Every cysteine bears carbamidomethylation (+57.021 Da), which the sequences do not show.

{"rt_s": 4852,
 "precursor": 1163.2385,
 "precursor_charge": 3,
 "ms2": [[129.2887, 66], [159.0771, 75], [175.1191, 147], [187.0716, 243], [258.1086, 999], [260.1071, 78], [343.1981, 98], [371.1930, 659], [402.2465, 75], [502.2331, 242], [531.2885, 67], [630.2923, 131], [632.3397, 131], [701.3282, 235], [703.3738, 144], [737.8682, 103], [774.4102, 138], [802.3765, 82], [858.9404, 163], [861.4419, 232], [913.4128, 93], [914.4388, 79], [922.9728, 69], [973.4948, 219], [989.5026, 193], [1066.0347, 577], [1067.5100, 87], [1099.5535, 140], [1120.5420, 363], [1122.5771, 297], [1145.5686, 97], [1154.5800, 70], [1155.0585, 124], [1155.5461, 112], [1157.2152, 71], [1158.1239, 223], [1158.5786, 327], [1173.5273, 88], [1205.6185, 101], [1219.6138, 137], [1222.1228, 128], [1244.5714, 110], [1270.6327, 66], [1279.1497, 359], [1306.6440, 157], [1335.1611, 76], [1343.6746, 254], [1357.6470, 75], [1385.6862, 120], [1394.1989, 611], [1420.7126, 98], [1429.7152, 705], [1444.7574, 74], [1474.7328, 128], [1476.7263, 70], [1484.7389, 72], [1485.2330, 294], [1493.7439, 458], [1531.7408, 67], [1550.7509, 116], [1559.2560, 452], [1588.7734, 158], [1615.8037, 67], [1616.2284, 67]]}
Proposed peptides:
1. DAALMQATENQALGQTQKGGPASVMQSAATENLR 99%
PTMs: none; Elemental formula: C142H239N45O53S2; Calculated mass: 3486.6831 Da; Precursor error: +3.0 ppm; Observed mass: 3486.694 Da
Explained peaks: 159.0771 -> a2, 175.1191 -> y1, 187.0716 -> b2, 258.1086 -> b3, 260.1071 -> internal MQ, 343.1981 -> a4, 371.1930 -> b4, 402.2465 -> y3, 502.2331 -> b5, 531.2885 -> y4, 630.2923 -> b6, 632.3397 -> y5, 701.3282 -> b7, 703.3738 -> y6, 737.8682 -> y14(2+), 774.4102 -> y7, 802.3765 -> b8, 858.9404 -> y17(2+), 861.4419 -> y8, 913.4128 -> b9-18, 922.9728 -> y18(2+), 973.4948 -> y19(2+), 989.5026 -> y9, 1066.0347 -> y21(2+), 1120.5420 -> y10, 1122.5771 -> y22(2+), 1173.5273 -> b11, 1219.6138 -> y11, 1222.1228 -> y24(2+), 1244.5714 -> b12, 1270.6327 -> y25-17(2+), 1279.1497 -> y25(2+), 1306.6440 -> y12, 1335.1611 -> y26-17(2+), 1343.6746 -> y26(2+), 1357.6470 -> b13, 1385.6862 -> y27-17(2+), 1394.1989 -> y27(2+), 1420.7126 -> y28-18(2+), 1429.7152 -> y28(2+), 1474.7328 -> y14, 1484.7389 -> y29-18(2+), 1485.2330 -> y29-17(2+), 1493.7439 -> y29(2+), 1531.7408 -> y15, 1550.7509 -> y30-17(2+), 1559.2560 -> y30(2+), 1588.7734 -> y16, 1615.8037 -> y31(2+)

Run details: Sample conditions: material: tempeh; extract: SDS lysate, S-Trap tryptic peptides. Protease: trypsin. Instrument = Orbitrap Exploris 480; fragmentation = HCD.